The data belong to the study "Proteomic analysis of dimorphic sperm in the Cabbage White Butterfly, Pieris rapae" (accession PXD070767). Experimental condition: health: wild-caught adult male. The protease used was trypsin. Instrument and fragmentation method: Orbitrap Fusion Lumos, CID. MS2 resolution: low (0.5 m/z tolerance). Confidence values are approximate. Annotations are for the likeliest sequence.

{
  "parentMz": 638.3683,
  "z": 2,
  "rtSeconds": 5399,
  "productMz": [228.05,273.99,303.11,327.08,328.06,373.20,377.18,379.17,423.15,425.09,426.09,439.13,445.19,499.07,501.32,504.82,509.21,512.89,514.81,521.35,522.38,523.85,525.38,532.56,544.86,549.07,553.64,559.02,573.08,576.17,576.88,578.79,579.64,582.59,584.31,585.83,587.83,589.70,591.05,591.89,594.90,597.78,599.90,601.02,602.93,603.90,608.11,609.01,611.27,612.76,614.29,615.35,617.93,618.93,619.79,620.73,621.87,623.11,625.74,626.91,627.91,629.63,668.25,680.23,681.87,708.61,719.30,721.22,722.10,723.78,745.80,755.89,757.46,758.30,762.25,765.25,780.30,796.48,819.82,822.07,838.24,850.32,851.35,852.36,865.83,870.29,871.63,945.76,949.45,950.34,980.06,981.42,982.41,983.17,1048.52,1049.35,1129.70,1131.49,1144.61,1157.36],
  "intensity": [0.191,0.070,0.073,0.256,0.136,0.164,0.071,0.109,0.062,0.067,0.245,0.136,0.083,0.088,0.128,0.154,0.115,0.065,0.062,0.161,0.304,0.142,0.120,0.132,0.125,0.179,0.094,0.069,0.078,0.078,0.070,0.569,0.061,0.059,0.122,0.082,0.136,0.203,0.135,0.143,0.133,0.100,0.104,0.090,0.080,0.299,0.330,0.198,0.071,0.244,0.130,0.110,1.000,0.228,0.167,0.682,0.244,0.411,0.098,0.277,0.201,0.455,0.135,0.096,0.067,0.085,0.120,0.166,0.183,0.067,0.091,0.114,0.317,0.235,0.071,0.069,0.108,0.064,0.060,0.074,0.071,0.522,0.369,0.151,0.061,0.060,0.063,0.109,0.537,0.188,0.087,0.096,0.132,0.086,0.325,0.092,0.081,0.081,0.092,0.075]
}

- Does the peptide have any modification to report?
  Nope.

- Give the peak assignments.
  608.11 is y5, 721.22 is y6, 850.32 is y7, 949.45 is y8, 1048.52 is y9, 228.05 is b2, 327.08 is b3, 426.09 is b4, 668.25 is b6, 629.63 is precursor-H2O 2+, 851.35 is y7 13C, 950.34 is y8 13C, 1049.35 is y9 13C

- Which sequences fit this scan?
  * LNVVEISNFLK [0.99]

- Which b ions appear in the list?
  b2, b3, b4 and b6.

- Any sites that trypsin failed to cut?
  No, none.

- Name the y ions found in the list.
  y5, y6, y7, y8 and y9.